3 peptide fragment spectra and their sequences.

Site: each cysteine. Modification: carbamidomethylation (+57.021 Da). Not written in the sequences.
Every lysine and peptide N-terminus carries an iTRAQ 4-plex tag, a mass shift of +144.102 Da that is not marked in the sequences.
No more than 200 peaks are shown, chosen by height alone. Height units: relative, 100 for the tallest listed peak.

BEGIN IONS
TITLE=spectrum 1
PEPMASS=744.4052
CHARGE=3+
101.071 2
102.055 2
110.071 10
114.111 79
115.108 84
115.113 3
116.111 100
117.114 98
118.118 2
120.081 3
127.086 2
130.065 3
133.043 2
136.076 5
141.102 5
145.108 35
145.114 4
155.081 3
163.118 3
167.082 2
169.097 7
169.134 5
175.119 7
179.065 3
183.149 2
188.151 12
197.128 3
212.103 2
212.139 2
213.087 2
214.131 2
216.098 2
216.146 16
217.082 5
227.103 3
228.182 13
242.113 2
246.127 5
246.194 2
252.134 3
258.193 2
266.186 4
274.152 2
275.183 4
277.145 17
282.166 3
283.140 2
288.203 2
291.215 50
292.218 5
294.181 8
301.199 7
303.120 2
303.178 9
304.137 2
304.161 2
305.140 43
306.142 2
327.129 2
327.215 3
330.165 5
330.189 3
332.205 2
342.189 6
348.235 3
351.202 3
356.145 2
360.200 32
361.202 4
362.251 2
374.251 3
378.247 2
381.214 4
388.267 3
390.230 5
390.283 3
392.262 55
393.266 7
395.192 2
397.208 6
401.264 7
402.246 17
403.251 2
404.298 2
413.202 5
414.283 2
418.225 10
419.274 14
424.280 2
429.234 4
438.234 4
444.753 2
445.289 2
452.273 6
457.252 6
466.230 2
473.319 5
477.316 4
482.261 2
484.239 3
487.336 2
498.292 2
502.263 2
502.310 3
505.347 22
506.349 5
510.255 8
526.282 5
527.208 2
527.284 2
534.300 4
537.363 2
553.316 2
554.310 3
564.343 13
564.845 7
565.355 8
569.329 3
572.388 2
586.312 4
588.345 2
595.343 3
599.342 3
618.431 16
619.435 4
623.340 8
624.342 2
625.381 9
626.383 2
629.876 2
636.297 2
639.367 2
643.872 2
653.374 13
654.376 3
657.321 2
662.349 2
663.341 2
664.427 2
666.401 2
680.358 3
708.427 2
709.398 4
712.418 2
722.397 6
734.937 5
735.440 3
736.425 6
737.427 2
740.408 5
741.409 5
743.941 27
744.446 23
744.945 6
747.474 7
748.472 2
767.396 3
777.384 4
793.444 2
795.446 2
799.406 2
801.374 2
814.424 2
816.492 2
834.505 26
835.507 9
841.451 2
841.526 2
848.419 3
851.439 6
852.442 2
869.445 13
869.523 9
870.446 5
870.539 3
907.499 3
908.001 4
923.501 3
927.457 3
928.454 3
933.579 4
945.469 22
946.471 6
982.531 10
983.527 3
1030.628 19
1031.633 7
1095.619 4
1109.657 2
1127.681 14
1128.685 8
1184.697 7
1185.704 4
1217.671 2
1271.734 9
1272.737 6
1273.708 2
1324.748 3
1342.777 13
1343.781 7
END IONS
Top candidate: CIPALDSLKPANEDQK
Estimated confidence: confident
Modified residues: only the fixed ones | Formula: C88[13C]9H163N24[15N]3O30S | Monoisotopic mass: 2230.1993 Da
Annotation:
- 291.215: y1
- 419.274: y2
- 534.300: y3
- 663.341: y4
- 777.384: y5
- 848.419: y6
- 945.469: y7
- 1217.671: y8
- 709.398: y10 2+
- 907.499: y14 2+
- 305.140: b1
- 418.225: b2
- 586.312: b4
- 814.424: b6
- 643.872: b9 2+
- 401.264: y2-H2O
- 402.246: y2-NH3
- 927.457: y7-H2O
- 277.145: a1
- 390.230: a2
- 283.140: int. PAN
- 397.208: int. PALD
- 429.234: int. LDSL
- 473.319: int. SLK
- 484.239: int. PALDS
- 527.208: int. PANED
- 588.345: int. DSLK
- 101.071: imm(Q)
- 102.055: imm(E)
- 133.043: imm(C(cam))
- 145.108: whole tag
- 114.111: reporter
- 115.108: reporter
- 115.113: reporter
- 116.111: reporter
- 117.114: reporter
- 118.118: reporter 13C
- 292.218: y1 13C
- 306.142: b1 13C
- 403.251: y2-NH3 13C
- 908.001: y14 2+ 13C
- 928.454: y7-H2O 13C
- 946.471: y7 13C

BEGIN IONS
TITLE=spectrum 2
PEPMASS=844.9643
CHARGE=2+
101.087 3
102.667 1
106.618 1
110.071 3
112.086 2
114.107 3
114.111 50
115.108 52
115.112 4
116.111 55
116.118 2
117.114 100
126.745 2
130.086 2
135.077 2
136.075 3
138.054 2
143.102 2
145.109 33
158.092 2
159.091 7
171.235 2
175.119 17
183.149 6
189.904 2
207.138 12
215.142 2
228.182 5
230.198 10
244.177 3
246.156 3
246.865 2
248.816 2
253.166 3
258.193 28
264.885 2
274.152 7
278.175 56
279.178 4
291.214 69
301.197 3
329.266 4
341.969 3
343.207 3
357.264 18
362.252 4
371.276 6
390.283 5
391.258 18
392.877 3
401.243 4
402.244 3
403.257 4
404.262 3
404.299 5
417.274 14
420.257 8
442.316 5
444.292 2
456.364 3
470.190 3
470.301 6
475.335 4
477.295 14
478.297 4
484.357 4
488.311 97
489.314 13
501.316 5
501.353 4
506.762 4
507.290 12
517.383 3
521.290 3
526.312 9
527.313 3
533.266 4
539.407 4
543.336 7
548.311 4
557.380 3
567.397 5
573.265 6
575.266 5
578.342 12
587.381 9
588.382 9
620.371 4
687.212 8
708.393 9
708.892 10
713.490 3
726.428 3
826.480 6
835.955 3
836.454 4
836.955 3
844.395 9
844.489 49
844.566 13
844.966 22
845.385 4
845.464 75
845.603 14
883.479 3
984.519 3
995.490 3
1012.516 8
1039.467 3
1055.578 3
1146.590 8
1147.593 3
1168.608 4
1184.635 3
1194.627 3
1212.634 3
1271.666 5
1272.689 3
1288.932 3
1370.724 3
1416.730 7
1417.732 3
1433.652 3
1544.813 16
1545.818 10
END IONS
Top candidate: ELRPNEEVTWK
Estimated confidence: confident
Modified residues: only the fixed ones | Formula: C70[13C]6H121N19[15N]2O22 | Monoisotopic mass: 1687.9137 Da
Annotation:
- 291.214: y1
- 477.295: y2
- 578.342: y3
- 1146.590: y8
- 708.393: y10 2+
- 274.152: b1
- 543.336: b3
- 883.479: b6
- 1012.516: b7
- 506.762: b7 2+
- 1212.634: b9
- 526.312: b3-NH3
- 995.490: b7-NH3
- 1194.627: b9-H2O
- 246.156: a1
- 984.519: a7
- 1184.635: a9
- 835.955: precursor-H2O 2+
- 836.454: precursor-NH3 2+
- 844.966: precursor 2+
- 470.190: int. PNEE
- 112.086: imm(R-NH3)
- 159.091: imm(W)
- 145.109: whole tag
- 114.107: reporter
- 114.111: reporter
- 115.108: reporter
- 115.112: reporter
- 116.111: reporter
- 116.118: reporter
- 117.114: reporter
- 478.297: y2 13C
- 527.313: b3-NH3 13C
- 708.892: y10 2+ 13C
- 836.955: precursor-NH3 2+ 13C
- 1147.593: y8 13C

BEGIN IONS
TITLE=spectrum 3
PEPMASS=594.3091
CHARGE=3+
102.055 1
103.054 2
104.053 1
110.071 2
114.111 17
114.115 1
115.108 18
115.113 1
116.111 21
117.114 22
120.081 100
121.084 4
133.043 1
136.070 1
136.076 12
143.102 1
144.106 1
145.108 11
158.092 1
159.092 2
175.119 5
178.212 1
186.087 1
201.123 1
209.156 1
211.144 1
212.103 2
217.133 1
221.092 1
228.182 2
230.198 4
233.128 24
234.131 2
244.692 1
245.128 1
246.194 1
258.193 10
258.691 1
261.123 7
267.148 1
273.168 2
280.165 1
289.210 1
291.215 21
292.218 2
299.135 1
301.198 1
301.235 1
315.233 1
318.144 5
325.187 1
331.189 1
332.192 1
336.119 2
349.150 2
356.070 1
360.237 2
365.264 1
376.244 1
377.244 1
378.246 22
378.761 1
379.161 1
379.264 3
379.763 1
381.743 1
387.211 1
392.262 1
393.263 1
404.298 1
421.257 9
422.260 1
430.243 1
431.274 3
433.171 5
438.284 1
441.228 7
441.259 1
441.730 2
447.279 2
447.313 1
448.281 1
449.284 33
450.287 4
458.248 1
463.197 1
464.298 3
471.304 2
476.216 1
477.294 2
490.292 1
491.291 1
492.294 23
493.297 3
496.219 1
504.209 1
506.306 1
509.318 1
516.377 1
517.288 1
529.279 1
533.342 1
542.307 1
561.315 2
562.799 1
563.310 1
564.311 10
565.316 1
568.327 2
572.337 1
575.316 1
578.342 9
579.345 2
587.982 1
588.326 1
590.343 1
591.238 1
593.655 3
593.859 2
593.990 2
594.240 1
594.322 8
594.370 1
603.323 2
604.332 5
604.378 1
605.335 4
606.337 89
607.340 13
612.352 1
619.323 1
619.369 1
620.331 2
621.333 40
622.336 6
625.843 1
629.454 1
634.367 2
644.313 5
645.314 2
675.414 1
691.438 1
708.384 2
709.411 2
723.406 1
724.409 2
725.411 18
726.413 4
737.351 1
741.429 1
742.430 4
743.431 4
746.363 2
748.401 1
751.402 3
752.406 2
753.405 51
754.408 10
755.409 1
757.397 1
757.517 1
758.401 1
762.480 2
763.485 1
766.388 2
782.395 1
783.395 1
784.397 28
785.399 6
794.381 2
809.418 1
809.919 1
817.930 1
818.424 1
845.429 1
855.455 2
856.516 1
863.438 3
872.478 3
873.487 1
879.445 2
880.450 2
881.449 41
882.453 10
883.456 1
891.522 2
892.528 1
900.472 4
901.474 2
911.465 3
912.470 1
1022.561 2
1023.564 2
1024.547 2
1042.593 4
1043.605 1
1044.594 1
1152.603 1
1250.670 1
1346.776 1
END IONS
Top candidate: IYANFFPYGDASK
Estimated confidence: confident
Modified residues: only the fixed ones | Formula: C80[13C]6H121N17[15N]2O22 | Monoisotopic mass: 1779.9076 Da
Annotation:
- 291.215: y1
- 378.246: y2
- 449.284: y3
- 564.311: y4
- 621.333: y5
- 784.397: y6
- 881.449: y7
- 441.228: y7 2+
- 258.193: b1
- 421.257: b2
- 492.294: b3
- 606.337: b4
- 753.405: b5
- 900.472: b6
- 360.237: y2-H2O
- 431.274: y3-H2O
- 603.323: y5-H2O
- 766.388: y6-H2O
- 863.438: y7-H2O
- 588.326: b4-H2O
- 230.198: a1
- 464.298: a3
- 578.342: a4
- 725.411: a5
- 872.478: a6
- 158.092: int. AN-CO
- 186.087: int. AN
- 217.133: int. FP-CO
- 221.092: int. YG
- 233.128: int. PY-CO
- 245.128: int. FP
- 261.123: int. PY
- 318.144: int. PYG
- 336.119: int. YGD
- 349.150: int. YAN
- 433.171: int. PYGD
- 496.219: int. YANF
- 504.209: int. PYGDA
- 591.238: int. PYGDAS
- 120.081: imm(F)
- 136.076: imm(Y)
- 145.108: whole tag
- 114.111: reporter
- 114.115: reporter
- 115.108: reporter
- 115.113: reporter
- 116.111: reporter
- 117.114: reporter
- 121.084: imm(F) 13C
- 234.131: int. PY-CO 13C
- 292.218: y1 13C
- 422.260: b2 13C
- 441.730: y7 2+ 13C
- 450.287: y3 13C
- 493.297: b3 13C
- 565.316: y4 13C
- 579.345: a4 13C
- 607.340: b4 13C
- 622.336: y5 13C
- 726.413: a5 13C
- 754.408: b5 13C
- 755.409: b5 13C2
- 785.399: y6 13C
- 873.487: a6 13C
- 882.453: y7 13C
- 883.456: y7 13C2
- 901.474: b6 13C

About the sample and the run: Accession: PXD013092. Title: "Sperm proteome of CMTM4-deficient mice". Sample from Mus musculus. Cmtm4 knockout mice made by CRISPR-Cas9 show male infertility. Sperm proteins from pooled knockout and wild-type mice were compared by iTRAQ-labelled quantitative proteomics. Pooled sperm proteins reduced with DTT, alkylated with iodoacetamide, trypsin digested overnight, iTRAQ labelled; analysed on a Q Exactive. Experimental condition: material: sperm; itraq mix: Cmtm4 knockout and wild type. The protease here was trypsin. For these measurements the instrument was Q Exactive.